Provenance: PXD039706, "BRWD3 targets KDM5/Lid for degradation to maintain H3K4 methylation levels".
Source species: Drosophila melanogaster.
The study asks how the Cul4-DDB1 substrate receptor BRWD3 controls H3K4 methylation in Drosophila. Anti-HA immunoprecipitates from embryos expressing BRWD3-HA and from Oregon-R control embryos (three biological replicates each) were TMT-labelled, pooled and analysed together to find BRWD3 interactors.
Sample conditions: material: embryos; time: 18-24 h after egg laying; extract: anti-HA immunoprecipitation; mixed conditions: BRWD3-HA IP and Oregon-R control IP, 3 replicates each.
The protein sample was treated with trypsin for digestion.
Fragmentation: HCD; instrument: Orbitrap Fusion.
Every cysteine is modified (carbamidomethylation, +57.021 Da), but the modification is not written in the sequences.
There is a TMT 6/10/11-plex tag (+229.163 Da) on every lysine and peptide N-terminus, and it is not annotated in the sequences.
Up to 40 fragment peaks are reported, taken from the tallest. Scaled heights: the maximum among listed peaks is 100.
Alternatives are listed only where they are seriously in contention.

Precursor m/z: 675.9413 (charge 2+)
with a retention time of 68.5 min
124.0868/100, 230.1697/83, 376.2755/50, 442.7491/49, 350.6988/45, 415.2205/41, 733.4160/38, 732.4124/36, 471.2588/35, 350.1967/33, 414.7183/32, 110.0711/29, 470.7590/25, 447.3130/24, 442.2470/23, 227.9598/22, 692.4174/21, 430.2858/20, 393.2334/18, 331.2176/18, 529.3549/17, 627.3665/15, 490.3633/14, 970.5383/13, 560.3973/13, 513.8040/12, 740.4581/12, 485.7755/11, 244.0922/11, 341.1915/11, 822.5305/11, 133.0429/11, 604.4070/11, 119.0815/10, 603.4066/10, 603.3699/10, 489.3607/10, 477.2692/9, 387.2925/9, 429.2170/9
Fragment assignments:
ion	m/z
y(1)	376.2755
y(2)	447.3130
y(3)	560.3973
y(5)	822.5305
b(1)	331.2176
b(2)	430.2858
b(3)	529.3549
b(4)	692.4174
whole tag	230.1697
Candidate peptides:
- TVVYVLAK, probability 99%
Calculated monoisotopic mass: 1349.8688 Da; Error: -0.6 ppm; Cleavages seen: 7 of 7; Protein match: LD21452p (TwdlW, Q8IH13); Protein positions: 189-196; Measured neutral mass: 1349.868 Da